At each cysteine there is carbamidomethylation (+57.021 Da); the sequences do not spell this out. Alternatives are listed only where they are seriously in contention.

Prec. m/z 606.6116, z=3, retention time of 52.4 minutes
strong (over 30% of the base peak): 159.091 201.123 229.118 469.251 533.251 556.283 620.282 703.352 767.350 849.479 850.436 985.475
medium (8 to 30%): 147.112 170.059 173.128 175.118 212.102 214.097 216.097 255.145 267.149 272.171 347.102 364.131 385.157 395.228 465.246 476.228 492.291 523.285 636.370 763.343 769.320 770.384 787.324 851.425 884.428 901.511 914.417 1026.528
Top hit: not identified
Precursor neutral mass: 1816.813 Da

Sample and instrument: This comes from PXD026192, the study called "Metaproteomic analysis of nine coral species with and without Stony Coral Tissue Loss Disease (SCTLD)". Sample details: organism: Meandrina meandrites; material: coral nubbin (tissue with skeleton). Digestion protease: trypsin. Spectra were acquired on Orbitrap Fusion Lumos.